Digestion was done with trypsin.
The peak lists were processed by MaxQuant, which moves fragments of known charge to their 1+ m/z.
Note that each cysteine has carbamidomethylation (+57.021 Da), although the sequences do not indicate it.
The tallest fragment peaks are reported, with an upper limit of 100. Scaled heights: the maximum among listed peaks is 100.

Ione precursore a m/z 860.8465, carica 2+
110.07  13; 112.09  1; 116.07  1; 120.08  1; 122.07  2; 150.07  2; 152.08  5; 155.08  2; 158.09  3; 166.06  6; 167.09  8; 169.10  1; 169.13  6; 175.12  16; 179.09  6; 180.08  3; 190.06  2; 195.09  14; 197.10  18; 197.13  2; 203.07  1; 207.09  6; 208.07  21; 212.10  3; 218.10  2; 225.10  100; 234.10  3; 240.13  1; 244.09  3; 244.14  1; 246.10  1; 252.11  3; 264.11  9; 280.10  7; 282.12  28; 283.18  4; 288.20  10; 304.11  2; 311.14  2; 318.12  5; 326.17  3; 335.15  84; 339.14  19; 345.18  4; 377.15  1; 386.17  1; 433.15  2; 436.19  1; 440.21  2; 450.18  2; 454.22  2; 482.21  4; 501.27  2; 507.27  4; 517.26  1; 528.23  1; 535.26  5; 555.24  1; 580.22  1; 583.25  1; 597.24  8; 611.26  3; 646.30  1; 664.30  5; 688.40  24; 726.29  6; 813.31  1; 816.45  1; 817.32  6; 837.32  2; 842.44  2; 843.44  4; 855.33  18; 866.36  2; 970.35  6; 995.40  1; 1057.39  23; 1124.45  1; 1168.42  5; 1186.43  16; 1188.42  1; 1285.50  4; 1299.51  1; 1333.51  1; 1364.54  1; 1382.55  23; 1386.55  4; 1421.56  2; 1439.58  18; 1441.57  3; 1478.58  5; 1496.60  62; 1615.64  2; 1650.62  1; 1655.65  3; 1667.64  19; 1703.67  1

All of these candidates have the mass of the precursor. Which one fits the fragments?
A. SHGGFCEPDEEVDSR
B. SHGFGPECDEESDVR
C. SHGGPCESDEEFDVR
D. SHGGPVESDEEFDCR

Option D. Totals of matched b and y ions: 8 for A, 6 for B, 10 for C and 24 for D.

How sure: 0.99
Matched peaks: 175.12: y1 | 335.15: y2 | 450.18: y3 | 597.24: y4 | 726.29: y5 | 855.33: y6 | 970.35: y7 | 1057.39: y8 | 1186.43: y9 | 1285.50: y10 | 1382.55: y11 | 1439.58: y12 | 1496.60: y13 | 817.32: y14++ | 225.10: b2 | 282.12: b3 | 339.14: b4 | 436.19: b5 | 535.26: b6 | 664.30: b7 | 866.36: b9 | 995.40: b10 | 1124.45: b11 | 1386.55: b13 | 158.09: y1-NH3 | 318.12: y2-NH3 | 433.15: y3-NH3 | 580.22: y4-NH3 | 837.32: y6-H2O | 1168.42: y9-H2O | 1364.54: y11-H2O | 1421.56: y12-H2O | 1478.58: y13-H2O | 1615.64: y14-H2O | 207.09: b2-H2O | 264.11: b3-H2O | 646.30: b7-H2O | 197.10: a2 | 507.27: a6 | 155.08: internal GP | 167.09: internal HG-CO | 169.13: internal PV-CO | 195.09: internal HG | 197.13: internal PV | 203.07: internal SD | 212.10: internal GGP | 252.11: internal HGG | 326.17: internal PVE | 528.23: internal PVESD | 110.07: H immonium | 112.09: R-NH3 immonium | 120.08: F immonium